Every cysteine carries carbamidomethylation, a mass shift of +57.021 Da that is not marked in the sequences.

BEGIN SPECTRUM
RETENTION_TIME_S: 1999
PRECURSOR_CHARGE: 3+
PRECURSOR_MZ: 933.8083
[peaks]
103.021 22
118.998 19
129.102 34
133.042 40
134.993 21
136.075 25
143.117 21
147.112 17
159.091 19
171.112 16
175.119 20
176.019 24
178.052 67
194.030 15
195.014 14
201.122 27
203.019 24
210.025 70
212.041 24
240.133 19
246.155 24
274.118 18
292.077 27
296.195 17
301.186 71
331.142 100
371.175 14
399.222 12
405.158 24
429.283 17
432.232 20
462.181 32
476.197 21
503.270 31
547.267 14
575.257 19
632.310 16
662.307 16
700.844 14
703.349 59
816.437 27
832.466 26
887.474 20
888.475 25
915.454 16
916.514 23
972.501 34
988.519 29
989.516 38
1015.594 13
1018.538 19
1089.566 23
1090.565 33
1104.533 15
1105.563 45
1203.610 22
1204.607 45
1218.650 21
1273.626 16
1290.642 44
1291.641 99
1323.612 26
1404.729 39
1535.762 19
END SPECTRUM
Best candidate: VTITCKASQDINSYLSWFQQKPGK
Probability: 90%
Modifications: only the fixed ones
Theoretical neutral mass: 2798.4062 Da
Mass error: -1.1 ppm
Backbone bonds with an ion: 10 of 23
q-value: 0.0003
Observed mass: 2798.403 Da
Order not fixed by the main ion series: V1-T2, I3-Q9, I11-Y14, F18-Q20, P22-G23
Ion assignments: 129.102 y1-H2O, 133.042 Imm-C(cam), 136.075 Imm-Y, 147.112 y1, 159.091 Imm-W, 201.122 b2, 296.195 b3-H2O, 301.186 y3, 429.283 y4, 700.844 b13-H2O++, 832.466 y7, 989.516 b9, 1018.538 y8, 1104.533 b10, 1105.563 y9, 1218.650 y10, 1291.641 y22-NH3++
Probable second peptide in the scan: AVCMLSNTTAIAEAWAR/2 at m/z 932.96, with 171.112 b2, 175.119 y1, 246.155 y2, 331.142 b3, 432.232 y3, 462.181 b4, 503.270 y4, 632.310 y5, 703.349 y6, 816.437 y7, 887.474 y8, 988.519 y9, 1089.566 y10, 1203.610 y11, 1290.642 y12

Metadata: The sample was taken from Mus musculus. Sample details: strain: C57BL/6; material: testis lysate; treatment: anti-TSSK2 immunoprecipitation; extract: co-immunoprecipitation on Protein G beads. Proteolysis: trypsin. The peptide ions were fragmented by HCD; the mass spectrometer was Q Exactive HF.